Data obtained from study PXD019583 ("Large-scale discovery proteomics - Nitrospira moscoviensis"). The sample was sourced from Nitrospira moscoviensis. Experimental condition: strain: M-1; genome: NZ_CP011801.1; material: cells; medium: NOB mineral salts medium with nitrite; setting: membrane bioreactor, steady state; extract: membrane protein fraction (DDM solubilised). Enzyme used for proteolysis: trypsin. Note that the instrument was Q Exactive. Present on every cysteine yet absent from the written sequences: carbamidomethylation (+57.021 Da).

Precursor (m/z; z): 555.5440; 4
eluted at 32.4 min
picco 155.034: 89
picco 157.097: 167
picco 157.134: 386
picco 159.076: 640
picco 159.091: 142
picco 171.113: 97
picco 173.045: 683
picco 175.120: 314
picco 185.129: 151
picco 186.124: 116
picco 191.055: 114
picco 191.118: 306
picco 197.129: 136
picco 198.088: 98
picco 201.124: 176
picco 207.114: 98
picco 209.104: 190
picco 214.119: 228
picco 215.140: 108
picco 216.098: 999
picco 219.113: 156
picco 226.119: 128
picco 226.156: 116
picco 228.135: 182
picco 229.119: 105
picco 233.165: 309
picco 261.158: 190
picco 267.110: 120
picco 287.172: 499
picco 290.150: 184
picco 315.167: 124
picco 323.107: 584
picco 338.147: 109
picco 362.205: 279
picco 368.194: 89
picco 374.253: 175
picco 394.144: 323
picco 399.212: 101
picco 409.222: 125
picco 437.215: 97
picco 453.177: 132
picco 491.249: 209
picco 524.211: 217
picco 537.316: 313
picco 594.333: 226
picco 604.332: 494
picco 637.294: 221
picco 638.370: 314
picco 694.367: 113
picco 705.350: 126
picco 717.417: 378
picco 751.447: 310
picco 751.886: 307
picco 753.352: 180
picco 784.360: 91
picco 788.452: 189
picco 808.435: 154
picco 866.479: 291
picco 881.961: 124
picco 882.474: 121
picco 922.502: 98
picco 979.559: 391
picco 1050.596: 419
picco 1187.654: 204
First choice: TGGVAAFIDAEHALDLTYARK
Confidence: very high
Modified residues: none
Formula: C99H155N27O31
Theoretical neutral mass: 2218.1382 Da
Share of listed intensity explained: 45%
Bond coverage: 15 of 20
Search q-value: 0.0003
Protein's organism: Nitrospira moscoviensis
Precursor neutral mass: 2218.147 Da
Residues whose order the peaks leave open: T1-G2, A10-E11, A19-K21
Assignments: y3 (374.253) | y4 (537.316) | y5 (638.370) | y6 (751.447) | y7 (866.479) | y8 (979.559) | y9 (1050.596) | y10 (1187.654) | y10(2+) (594.333) | y12(2+) (694.367) | y13(2+) (751.886) | y14(2+) (808.435) | y15(2+) (881.961) | b2 (159.076) | b3 (216.098) | b4 (315.167) | b3-H2O (198.088) | b5-H2O (368.194) | a4 (287.172) | int. GGV (214.119) | int. GVA (228.135) | int. AAF (290.150) | int. AEH (338.147) | int. HALD (437.215) | int. DAEH (453.177)